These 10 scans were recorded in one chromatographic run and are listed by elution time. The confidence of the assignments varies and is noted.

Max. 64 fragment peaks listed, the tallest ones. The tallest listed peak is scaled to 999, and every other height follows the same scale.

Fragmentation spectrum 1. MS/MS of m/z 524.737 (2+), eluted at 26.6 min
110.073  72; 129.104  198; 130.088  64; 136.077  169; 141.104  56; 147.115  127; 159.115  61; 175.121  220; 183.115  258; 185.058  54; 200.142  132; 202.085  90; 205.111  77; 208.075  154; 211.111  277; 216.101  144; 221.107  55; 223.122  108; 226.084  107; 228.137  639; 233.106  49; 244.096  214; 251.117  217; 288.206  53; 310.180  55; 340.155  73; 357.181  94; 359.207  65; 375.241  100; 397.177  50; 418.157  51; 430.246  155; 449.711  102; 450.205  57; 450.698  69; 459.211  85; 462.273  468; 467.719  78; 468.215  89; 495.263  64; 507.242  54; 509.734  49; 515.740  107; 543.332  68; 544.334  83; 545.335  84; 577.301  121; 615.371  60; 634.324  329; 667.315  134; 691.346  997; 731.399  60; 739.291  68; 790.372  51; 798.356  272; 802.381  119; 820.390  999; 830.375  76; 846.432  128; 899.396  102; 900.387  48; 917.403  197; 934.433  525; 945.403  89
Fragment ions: none
Ranked matches: not identified

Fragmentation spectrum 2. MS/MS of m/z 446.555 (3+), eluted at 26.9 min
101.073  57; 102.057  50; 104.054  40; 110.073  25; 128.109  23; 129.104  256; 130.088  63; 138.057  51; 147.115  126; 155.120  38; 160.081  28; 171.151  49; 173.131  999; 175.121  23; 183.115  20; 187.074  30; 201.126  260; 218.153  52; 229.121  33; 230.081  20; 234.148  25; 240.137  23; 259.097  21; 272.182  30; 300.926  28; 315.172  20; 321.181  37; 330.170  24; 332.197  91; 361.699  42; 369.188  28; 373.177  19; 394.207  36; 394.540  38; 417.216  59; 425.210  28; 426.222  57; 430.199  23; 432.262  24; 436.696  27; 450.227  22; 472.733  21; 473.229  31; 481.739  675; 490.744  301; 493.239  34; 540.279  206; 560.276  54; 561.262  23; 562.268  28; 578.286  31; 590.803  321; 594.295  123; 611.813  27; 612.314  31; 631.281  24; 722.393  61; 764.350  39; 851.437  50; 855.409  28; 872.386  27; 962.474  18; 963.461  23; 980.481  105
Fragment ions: none
Ranked matches: no confident match

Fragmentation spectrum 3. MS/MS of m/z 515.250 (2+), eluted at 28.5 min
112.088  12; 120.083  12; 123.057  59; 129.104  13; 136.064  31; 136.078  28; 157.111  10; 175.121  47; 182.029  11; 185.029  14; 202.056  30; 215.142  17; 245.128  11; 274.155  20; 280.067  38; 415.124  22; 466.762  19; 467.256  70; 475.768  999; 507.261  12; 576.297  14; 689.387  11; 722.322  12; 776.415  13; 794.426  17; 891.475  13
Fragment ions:
| m/z | ion |
|---|---|
| 175.12 | y(1) +R |
| 274.16 | y(4)++ +SER |
| 112.09 | imm(R-NH3) |
| 120.08 | imm(F) |
| 136.08 | imm(Y) |
Ranked matches: {"YGFDSERR": "unlikely, 35%", "other": "likely, 65%"}

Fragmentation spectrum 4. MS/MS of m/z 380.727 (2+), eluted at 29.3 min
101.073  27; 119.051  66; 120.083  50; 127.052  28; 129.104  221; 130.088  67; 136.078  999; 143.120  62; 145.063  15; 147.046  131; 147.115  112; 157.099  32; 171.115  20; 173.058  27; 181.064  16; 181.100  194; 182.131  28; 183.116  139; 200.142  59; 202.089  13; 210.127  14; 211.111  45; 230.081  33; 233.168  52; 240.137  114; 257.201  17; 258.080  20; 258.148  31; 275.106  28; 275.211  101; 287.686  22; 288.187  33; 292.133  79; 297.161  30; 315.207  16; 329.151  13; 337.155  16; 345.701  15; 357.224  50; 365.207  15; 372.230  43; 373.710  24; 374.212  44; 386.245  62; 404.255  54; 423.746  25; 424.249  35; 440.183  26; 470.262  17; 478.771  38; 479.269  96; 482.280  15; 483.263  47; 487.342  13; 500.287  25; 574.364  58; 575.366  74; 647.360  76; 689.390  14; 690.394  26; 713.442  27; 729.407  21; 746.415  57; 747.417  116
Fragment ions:
| m/z | ion |
|---|---|
| 147.12 | y(1) +K |
| 315.21 | y(3) +PA |
| 372.23 | y(4) +G |
| 500.29 | y(5) +Q |
| 647.36 | y(6) +F |
| 129.10 | y(1)-H2O |
| 130.09 | y(1)-NH3 |
| 200.14 | y(2)-H2O |
| 483.26 | y(5)-NH3 |
| 233.17 | a(2) |
| 101.07 | imm(Q) |
| 120.08 | imm(F) |
Ranked matches: {"IFQGPAK": "probable, 90%"}
Chemical formula: C36H57N9O9
Calculated monoisotopic mass: 759.4279 Da
Share of listed intensity explained: 19%
Bonds covered: 5 of 6
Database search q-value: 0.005
Likely interfering peptide: YQVGDGIEKK (3+, m/z 379.54): y(2) 275.21, b(2) 292.13, y(3) 404.26, y(5) 574.36, y(6) 689.39, y(7) 746.42

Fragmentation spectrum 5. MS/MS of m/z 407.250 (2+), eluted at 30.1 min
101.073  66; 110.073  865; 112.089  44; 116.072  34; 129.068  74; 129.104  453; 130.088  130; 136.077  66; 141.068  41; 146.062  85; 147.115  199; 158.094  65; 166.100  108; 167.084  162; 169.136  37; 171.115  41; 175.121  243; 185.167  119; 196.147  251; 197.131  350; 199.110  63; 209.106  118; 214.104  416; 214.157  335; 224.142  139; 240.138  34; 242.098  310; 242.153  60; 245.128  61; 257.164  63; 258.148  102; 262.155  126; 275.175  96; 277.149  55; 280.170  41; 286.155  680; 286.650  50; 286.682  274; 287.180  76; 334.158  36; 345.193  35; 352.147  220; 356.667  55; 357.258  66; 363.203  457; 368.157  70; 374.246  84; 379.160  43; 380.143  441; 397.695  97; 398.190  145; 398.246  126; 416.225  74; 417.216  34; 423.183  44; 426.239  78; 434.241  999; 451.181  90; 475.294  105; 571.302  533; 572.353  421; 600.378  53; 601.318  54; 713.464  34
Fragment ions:
| m/z | ion |
|---|---|
| 147.12 | y(1) +K |
| 275.18 | y(2) +Q |
| 374.25 | y(3) +V |
| 475.29 | y(4) +T |
| 572.35 | y(5) +P |
| 242.15 | b(2) +QL |
| 129.10 | y(1)-H2O |
| 130.09 | y(1)-NH3 |
| 257.16 | y(2)-H2O |
| 258.15 | y(2)-NH3 |
| 224.14 | b(2)-H2O |
| 101.07 | a(1) |
| 214.16 | a(2) |
| 398.25 | prec-H2O++ |
Ranked matches: {"QLPTVQK": "probable, 85%", "other": "unlikely, 15%"}
Chemical formula: C36H64N10O11
Calculated monoisotopic mass: 812.4756 Da
Share of listed intensity explained: 22%
Bonds covered: 5 of 6
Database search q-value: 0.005

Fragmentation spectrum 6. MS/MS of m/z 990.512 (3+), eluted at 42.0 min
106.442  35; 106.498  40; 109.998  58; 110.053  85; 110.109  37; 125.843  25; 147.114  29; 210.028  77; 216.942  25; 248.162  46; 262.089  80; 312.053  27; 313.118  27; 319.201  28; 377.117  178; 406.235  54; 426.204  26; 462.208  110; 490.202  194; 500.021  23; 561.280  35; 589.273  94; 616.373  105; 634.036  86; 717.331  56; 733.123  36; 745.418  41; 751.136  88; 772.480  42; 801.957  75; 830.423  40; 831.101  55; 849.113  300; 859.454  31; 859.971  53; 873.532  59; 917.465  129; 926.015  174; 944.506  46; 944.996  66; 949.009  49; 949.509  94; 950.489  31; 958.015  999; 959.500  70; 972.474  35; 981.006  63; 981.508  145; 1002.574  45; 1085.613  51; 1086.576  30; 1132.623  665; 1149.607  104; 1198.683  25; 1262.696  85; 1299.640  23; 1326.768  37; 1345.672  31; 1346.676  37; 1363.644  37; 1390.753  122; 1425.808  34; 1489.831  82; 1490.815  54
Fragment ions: none
Ranked matches: no peptide assigned

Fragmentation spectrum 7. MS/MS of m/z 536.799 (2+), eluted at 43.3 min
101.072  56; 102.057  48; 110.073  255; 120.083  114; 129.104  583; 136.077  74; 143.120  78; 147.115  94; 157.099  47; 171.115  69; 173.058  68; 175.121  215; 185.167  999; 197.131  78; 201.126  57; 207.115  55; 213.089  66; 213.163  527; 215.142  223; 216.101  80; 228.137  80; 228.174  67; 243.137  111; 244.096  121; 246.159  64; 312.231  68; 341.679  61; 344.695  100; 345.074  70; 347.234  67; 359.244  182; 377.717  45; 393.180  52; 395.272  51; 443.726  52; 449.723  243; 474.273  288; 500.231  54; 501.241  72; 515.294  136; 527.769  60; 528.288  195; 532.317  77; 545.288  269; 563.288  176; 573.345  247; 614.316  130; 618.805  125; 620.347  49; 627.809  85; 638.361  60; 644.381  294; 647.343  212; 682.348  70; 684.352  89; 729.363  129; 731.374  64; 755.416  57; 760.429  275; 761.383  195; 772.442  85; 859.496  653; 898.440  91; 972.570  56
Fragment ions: none
Ranked matches: no peptide assigned

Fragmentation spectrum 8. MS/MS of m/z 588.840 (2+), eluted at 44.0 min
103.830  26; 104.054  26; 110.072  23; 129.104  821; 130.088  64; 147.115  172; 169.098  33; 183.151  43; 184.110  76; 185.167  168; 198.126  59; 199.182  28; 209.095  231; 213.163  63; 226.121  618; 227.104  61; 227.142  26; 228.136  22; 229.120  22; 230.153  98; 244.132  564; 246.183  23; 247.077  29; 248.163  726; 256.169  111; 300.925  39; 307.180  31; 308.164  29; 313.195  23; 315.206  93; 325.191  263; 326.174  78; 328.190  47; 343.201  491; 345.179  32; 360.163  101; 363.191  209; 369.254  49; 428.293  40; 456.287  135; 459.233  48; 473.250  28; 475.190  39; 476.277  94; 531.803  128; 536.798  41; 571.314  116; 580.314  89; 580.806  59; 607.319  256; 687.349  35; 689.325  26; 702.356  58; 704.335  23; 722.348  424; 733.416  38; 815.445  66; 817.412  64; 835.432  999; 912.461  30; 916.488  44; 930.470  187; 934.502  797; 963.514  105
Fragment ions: none
Ranked matches: unidentified

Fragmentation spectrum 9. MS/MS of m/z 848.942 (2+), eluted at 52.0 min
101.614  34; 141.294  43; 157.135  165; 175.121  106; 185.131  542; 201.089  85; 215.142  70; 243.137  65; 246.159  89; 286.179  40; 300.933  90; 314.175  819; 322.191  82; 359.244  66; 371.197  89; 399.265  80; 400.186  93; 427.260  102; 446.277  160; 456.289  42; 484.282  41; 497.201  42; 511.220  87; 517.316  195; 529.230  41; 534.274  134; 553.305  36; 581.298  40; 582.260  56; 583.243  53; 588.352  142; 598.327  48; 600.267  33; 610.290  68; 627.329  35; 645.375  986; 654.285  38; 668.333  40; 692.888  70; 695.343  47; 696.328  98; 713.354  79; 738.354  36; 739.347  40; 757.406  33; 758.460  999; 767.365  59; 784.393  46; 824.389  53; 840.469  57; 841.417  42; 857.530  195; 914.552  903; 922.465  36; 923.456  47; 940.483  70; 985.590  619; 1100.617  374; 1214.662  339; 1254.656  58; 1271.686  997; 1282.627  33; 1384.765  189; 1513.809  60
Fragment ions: none
Ranked matches: unassigned

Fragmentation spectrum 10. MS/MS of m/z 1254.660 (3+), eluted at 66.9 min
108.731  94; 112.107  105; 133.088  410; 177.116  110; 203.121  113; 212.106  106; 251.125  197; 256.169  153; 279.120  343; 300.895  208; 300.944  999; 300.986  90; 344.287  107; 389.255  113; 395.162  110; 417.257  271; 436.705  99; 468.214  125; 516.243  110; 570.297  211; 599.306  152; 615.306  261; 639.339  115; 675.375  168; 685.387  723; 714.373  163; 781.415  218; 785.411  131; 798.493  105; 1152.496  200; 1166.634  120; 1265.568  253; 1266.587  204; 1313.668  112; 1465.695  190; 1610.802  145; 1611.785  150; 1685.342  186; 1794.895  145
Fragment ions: none
Ranked matches: unidentified

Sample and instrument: Experimental condition: material: bacterial cells; medium: meat simulation medium; time: exponential growth phase. Protease used: trypsin. The measurements used Q Exactive HF-X as the mass spectrometer and HCD for fragmentation.